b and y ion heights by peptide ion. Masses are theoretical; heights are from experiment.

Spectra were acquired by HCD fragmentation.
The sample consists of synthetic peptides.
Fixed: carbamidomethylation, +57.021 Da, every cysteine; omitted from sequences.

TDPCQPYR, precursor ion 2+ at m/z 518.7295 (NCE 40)
'175.119': 69 "y1"
'217.082': 29 "b2"
'338.182': 10 "y2"
'410.692': 57 "y6²⁺"
'435.235': 71 "y3"
'563.294': 46 "y4"
'723.324': 90 "y5"
'820.377': 100 "y6"

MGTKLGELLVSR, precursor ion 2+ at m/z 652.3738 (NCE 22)
'175.119': 5 "y1"
'262.151': 12 "y2"
'361.219': 7 "y3"
'418.212': 20 "b4"
'507.819': 22 "y9²⁺"
'531.296': 44 "b5"
'558.343': 17 "y10²⁺"
'586.854': 14 "y11²⁺"
'587.388': 19 "y5"
'588.317': 5 "b6"
'717.360': 8 "b7"
'773.452': 100 "y7"
'886.536': 55 "y8"
'943.528': 15 "b9"
'1042.597': 14 "b10"

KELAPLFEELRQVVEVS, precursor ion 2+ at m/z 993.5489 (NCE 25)
'205.118': 1 "y2"
'258.145': 5 "b2"
'334.161': 1 "y3"
'371.229': 5 "b3"
'433.229': 1 "y4"
'442.266': 27 "b4"
'539.319': 1 "b5"
'652.403': 4 "b6"
'727.904': 2 "b12²⁺"
'772.920': 2 "y13²⁺"
'777.438': 14 "b13²⁺"
'799.471': 4 "b7"
'816.457': 3 "y7"
'826.972': 30 "b14²⁺"
'891.493': 47 "b15²⁺"
'928.514': 3 "b8"
'929.541': 5 "y8"
'941.028': 100 "b16²⁺"
'1057.556': 2 "b9"
'1058.584': 3 "y9"
'1170.641': 2 "b10"
'1187.627': 4 "y10"
'1334.695': 2 "y11"
'1544.832': 7 "y13"

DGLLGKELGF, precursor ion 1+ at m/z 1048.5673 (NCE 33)
'166.086': 4 "y1"
'173.056': 2 "b2"
'223.108': 6 "y2"
'286.140': 76 "b3"
'336.192': 3 "y3"
'399.224': 31 "b4"
'456.245': 23 "b5"
'465.234': 2 "y4"
'584.340': 19 "b6"
'593.329': 26 "y5"
'650.351': 40 "y6"
'713.383': 100 "b7"
'763.435': 13 "y7"
'826.467': 41 "b8"
'876.519': 2 "y8"
'883.488': 12 "b9"
'933.540': 10 "y9"

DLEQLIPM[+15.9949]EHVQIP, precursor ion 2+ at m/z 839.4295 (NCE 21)
'116.071': 9 "y1"
'229.118': 3 "b2"
'229.155': 11 "y2"
'358.161': 5 "b3"
'486.219': 15 "b4"
'599.304': 60 "b5"
'660.853': 5 "y11²⁺"
'712.388': 74 "b6"
'725.356': 48 "b12²⁺"
'781.898': 87 "b13²⁺"
'966.471': 100 "y8"
'1079.555': 18 "y9"
'1192.639': 4 "y10"
'1321.646': 2 "b11"
'1449.704': 5 "b12"
'1449.741': 5 "y12"

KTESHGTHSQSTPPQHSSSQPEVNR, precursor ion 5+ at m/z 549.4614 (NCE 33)
'175.119': 12 "y1"
'230.150': 3 "b2"
'289.162': 18 "y2"
'307.666': 68 "y5²⁺"
'322.486': 2 "b9³⁺"
'365.172': 4 "b10³⁺"
'388.230': 64 "y3"
'394.183': 3 "b11³⁺"
'439.709': 8 "b8²⁺"
'483.225': 10 "b9²⁺"
'517.273': 43 "y4"
'547.255': 18 "b10²⁺"
'570.773': 2 "y10²⁺"
'580.940': 6 "b16³⁺"
'583.283': 4 "b5"
'590.771': 11 "b11²⁺"
'609.951': 9 "b17³⁺"
'614.326': 100 "y5"
'638.961': 6 "b18³⁺"
'640.305': 2 "b6"
'641.295': 17 "b12²⁺"
'667.972': 20 "b19³⁺"
'668.316': 16 "y18³⁺"
'683.329': 4 "y12²⁺"
'689.821': 3 "b13²⁺"
'710.658': 6 "b20³⁺"
'731.855': 14 "y13²⁺"
'738.347': 11 "b14²⁺"
'741.353': 2 "b7"
'802.377': 12 "b15²⁺"
'870.906': 2 "b16²⁺"
'878.411': 6 "b8"
'916.448': 3 "y8"
'965.444': 2 "b9"
'1003.480': 4 "y9"
'1281.582': 3 "b12"